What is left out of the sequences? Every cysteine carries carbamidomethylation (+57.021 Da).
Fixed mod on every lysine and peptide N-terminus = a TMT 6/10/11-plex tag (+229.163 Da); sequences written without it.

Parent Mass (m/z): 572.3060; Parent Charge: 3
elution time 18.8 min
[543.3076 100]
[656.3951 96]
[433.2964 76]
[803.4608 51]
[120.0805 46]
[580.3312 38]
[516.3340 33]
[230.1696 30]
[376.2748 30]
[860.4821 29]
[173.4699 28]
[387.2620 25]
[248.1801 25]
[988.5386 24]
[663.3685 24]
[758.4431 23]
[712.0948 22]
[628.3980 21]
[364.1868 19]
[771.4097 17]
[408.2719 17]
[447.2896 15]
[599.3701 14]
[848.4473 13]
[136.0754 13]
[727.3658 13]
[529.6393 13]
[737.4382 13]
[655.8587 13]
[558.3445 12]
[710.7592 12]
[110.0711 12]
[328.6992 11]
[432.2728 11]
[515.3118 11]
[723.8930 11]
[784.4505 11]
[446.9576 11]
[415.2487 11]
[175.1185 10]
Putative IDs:
1. ANQLFGQM[Oxidation]M[Oxidation]GK (99%)
Chemical formula: C68[13C]8H125N17[15N]2O21S2 | Monoisotopic mass: 1713.8948 Da | Precursor error: +0.8 ppm | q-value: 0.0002 | Source protein: Altered inheritance of mitochondria protein 41 (AIM41, G0S860) | Stretches of unproven order: A1-N2
Fragment assignments: 376.2748 y1; 433.2964 y2; 580.3312 y3; 727.3658 y4; 364.1868 y4²⁺; 415.2487 b2; 543.3076 b3; 656.3951 b4; 803.4608 b5; 860.4821 b6; 988.5386 b7; 516.3340 y3-CH4SO; 663.3685 y4-CH4SO; 848.4473 y6-CH4SO; 515.3118 a3; 628.3980 a4; 120.0805 imm F; 230.1696 whole tag

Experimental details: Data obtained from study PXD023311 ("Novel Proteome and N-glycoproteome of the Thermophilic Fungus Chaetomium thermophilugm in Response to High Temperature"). Organism of origin: Thermochaetoides thermophila. Sample conditions: strain: CGMCC 3.17990; material: mycelium; medium: CCM medium; time: 3 days growth; temperature: 30, 50 and 55 °C mixed in one TMT set; fraction: 3. Enzymatic digestion was performed using trypsin. Precursors were fragmented using HCD; instrument: Q Exactive Plus.